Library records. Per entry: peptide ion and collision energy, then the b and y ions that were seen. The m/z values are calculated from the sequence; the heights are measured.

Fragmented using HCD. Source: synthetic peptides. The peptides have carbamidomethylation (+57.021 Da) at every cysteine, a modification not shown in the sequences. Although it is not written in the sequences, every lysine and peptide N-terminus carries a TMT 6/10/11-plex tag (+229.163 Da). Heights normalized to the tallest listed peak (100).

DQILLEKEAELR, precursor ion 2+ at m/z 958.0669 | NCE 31
1741.015=13 [b11];1627.931=24 [b10];1570.937=12 [y11];1442.878=14 [y10];1427.851=16 [b8];1329.794=31 [y9];1298.808=7 [b7];1216.710=24 [y8];1103.626=25 [y7];974.583=33 [y6]
941.551=31 [b6];871.011=22 [b11(2+)];814.469=19 [b10(2+)];812.508=22 [b5];785.972=100 [y11(2+)];699.424=32 [b4];665.401=7 [y9(2+)];617.325=7 [y5];608.859=6 [y8(2+)];586.340=37 [b3]
488.283=35 [y4];487.795=6 [y6(2+)];473.256=33 [b2];417.246=6 [y3];345.197=42 [b1];288.203=71 [y2];175.119=35 [y1]

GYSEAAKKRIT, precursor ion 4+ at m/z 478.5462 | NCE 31
666.330=19 [b4];542.331=3 [y10(3+)];537.287=8 [b3];508.311=8 [b8(3+)];487.977=2 [y9(3+)];458.966=3 [y8(3+)];450.255=6 [b2];415.952=100 [y7(3+)];287.192=2 [b1];120.066=3 [y1]

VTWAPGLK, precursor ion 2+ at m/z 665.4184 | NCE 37
1001.598=16 [y7];954.561=3 [b7];900.550=8 [y6];841.477=3 [b6];714.471=26 [y5];687.403=37 [b4];643.434=100 [y4];616.366=28 [b3];546.381=7 [y3];430.286=29 [b2]
376.276=21 [y1];329.239=32 [b1];322.221=1 [y4(2+)]

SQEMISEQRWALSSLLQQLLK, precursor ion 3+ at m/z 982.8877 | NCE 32
1628.994=7 [y12];1442.914=7 [y11];1371.877=7 [y10];1315.730=21 [y20(2+)];1286.194=36 [b20(2+)];1258.793=21 [y9];1251.701=14 [y19(2+)];1229.652=50 [b19(2+)];1187.180=21 [y18(2+)];1173.110=64 [b18(2+)]
1171.761=14 [y8];1162.561=7 [b8];1121.660=14 [y17(2+)];1109.080=57 [b17(2+)];1084.729=7 [y7];1065.118=21 [y16(2+)];1045.051=43 [b16(2+)];1034.503=43 [b7];988.509=43 [b15(2+)];957.080=79 [y14(2+)]
931.967=29 [b14(2+)];905.460=14 [b6];888.451=14 [b13(2+)];858.561=36 [y5];844.935=14 [b12(2+)];818.428=36 [b5];788.393=14 [b11(2+)];730.502=36 [y4];705.344=21 [b4];659.835=36 [b9(2+)]
602.444=43 [y3];574.303=29 [b3];489.360=57 [y2];445.261=7 [b2];376.276=100 [y1];317.202=21 [b1]

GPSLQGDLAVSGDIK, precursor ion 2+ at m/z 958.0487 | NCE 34
1628.906=2 [y14];1539.822=3 [b14];1444.821=1 [y12];1426.738=17 [b13];1331.737=4 [y11];1254.689=4 [b11];1203.678=12 [y10];1167.657=13 [b10];1146.657=3 [y9];1068.589=22 [b9]
1031.630=20 [y8];997.552=14 [b8];918.546=15 [y7];884.468=58 [b7];847.509=16 [y6];814.956=4 [y14(2+)];769.441=6 [b6];748.440=34 [y5];712.419=27 [b5];661.408=14 [y4]
604.387=7 [y3];584.361=23 [b4];489.360=100 [y2];471.276=16 [b3];384.244=2 [b2];376.276=55 [y1];287.192=23 [b1]

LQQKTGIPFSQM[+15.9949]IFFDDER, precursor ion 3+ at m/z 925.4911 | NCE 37
1227.782=9 [b7];1114.698=7 [b6];956.629=2 [b4];941.436=6 [y7];917.518=2 [b12(2+)];844.001=10 [b11(2+)];828.352=10 [y6];779.971=6 [b10(2+)];736.456=8 [b9(2+)];681.284=6 [y5]
662.921=3 [b8(2+)];614.395=63 [b7(2+)];599.371=6 [b3];557.853=73 [b6(2+)];534.215=5 [y4];529.342=12 [b5(2+)];478.818=9 [b4(2+)];471.313=9 [b2];419.188=25 [y3];343.254=14 [b1]
304.162=100 [y2];175.119=26 [y1]

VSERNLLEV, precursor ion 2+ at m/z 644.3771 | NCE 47
959.516=20 [y8];928.541=3 [b6];815.457=8 [b5];743.441=28 [y6];701.414=8 [b4];585.838=3 [b8(2+)];545.313=100 [b3];521.316=10 [b7(2+)];464.774=28 [b6(2+)];416.271=53 [b2]
408.232=73 [b5(2+)];360.213=8 [y3];351.211=95 [b4(2+)];329.239=87 [b1];247.129=3 [y2];118.086=15 [y1]

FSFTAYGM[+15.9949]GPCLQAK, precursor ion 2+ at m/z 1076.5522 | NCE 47
1003.509=16 [b7];1002.560=6 [y7];946.487=13 [b6];945.539=6 [y6];783.424=38 [b5];712.387=70 [b4];688.456=11 [y4];611.339=54 [b3];575.371=21 [y3];464.271=100 [b2]
447.313=49 [y2];377.239=100 [b1];376.276=59 [y1]

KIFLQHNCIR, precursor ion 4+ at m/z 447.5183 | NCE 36
960.665=5 [b4];847.581=3 [b3];827.394=5 [y6];699.336=23 [y5];613.395=4 [b6(2+)];587.428=4 [b1];562.277=61 [y4];544.865=53 [b5(2+)];538.318=3 [b9(3+)];480.836=50 [b4(2+)]
448.234=22 [y3];424.294=100 [b3(2+)];350.760=39 [b2(2+)];350.171=13 [y5(2+)];294.218=15 [b1(2+)];288.203=9 [y2];175.119=50 [y1]

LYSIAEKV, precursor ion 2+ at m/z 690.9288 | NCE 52
875.540=3 [y6];777.471=11 [b5];706.434=11 [b4];675.424=11 [y4];604.387=6 [y3];593.350=58 [b3];506.318=52 [b2];475.344=19 [y2];343.254=100 [b1]

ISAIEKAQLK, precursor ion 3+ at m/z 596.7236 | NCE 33
743.450=19 [b5];723.458=100 [y9(2+)];706.948=19 [b9(2+)];688.456=19 [y4];679.942=19 [y8(2+)];650.405=33 [b8(2+)];644.424=14 [y7(2+)];617.418=24 [y3];614.407=14 [b4];587.882=19 [y6(2+)]
586.376=33 [b7(2+)];550.858=29 [b6(2+)];523.360=43 [y5(2+)];501.323=14 [b3];489.360=14 [y2];430.286=14 [b2];376.276=29 [y1];343.254=38 [b1]